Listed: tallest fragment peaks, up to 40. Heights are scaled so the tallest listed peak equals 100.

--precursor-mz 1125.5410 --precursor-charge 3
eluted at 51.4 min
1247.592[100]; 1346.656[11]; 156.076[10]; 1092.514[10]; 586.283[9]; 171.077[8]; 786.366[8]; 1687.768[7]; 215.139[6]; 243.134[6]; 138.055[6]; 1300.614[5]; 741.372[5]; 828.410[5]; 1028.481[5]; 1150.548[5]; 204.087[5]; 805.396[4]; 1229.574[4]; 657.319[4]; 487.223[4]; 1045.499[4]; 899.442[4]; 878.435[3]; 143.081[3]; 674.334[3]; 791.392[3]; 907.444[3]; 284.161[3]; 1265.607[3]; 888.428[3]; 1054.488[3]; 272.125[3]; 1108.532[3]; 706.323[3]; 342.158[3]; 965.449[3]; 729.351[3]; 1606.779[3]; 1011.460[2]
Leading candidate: IEPSSSQVAEGQTLDLNC(cam)VVPGQSHAQVTWH
Estimated probability: 90%
Mods: carbamidomethylation on C18 | Monoisotopic mass: 3373.5997 Da | Precursor error: +0.4 ppm | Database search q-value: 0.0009 | From protein: Basement membrane-specific heparan sulfate proteoglycan core protein (HSPG2, P98160) | Location: 2345-2375 | Taxon: Homo sapiens
Identified fragments:
* 156.08 = y1 +H
* 342.16 = y2 +W
* 741.37 = y6
* 878.44 = y7 +H
* 965.45 = y8 +S
* 1150.55 = y10 +GQ
* 1247.59 = y11 +P
* 1346.66 = y12 +V
* 243.13 = b2 +IE
* 729.35 = b7
* 828.41 = b8 +V
* 899.44 = b9 +A
* 1028.48 = b10 +E
* 1229.57 = y11-H2O
* 1265.61 = y23-NH3 2+
* 1011.46 = b10-NH3
* 215.14 = a2
* 272.13 = PSS internal
* 586.28 = PSSSQV internal

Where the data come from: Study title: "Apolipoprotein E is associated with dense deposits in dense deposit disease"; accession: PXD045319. The sample was sourced from Homo sapiens. Experimental condition: material: laser-microdissected glomeruli (FFPE kidney biopsy). Digestion was done with trypsin.